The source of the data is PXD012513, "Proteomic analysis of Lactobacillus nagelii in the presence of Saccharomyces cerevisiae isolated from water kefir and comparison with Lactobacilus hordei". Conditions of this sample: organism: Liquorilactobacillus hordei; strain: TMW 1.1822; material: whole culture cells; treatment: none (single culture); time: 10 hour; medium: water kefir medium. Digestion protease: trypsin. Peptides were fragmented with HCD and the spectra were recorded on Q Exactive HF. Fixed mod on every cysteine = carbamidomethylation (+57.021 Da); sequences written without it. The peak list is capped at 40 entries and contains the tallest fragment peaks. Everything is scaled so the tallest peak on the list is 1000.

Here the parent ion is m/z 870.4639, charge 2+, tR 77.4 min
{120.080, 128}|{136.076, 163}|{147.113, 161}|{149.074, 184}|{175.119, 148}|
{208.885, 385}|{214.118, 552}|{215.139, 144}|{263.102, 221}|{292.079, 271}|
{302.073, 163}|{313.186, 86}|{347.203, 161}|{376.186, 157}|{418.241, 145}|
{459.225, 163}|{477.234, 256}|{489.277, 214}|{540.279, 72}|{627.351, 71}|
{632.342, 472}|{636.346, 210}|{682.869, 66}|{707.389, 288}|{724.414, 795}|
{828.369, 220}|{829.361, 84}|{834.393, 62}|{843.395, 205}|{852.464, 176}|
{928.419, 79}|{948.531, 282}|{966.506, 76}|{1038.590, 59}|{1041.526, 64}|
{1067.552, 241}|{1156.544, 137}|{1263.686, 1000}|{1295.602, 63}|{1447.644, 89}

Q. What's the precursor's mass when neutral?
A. 1738.913 Da, the result of (m/z minus 1.00728) times 2.

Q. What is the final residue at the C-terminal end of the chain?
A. Arginine (R).

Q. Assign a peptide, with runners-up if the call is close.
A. FDLTPVTNQPPNLQR, probability 90%

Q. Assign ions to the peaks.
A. 1263.686 y11; 724.414 y6; 632.342 y11(2+); 707.389 y6-NH3; 477.234 b4; 1067.552 y9; 263.102 b2; 852.464 y7; 459.225 b4-H2O; 376.186 b3; 175.119 y1; 215.139 int(LT); 120.080 imm. F; 966.506 y8; 540.279 int(PVTNQ); 627.351 y5; 682.869 y12(2+)

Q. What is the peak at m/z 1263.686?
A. The signal at m/z 1263.686 corresponds to y11, namely the last 11 residues (PVTNQPPNLQR), charge 1+.

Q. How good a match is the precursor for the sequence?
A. The mass error is +7.5 ppm, as the calculated m/z is 870.4574.

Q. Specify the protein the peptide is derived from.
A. Ribonuclease J (rnj, A0A3S6QVY6, Liquorilactobacillus nagelii), residues 169 to 183 (not unique: other genes encoding it, 1).

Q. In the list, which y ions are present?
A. y1, y5, y6, y7, y8, y9, y11 and y12.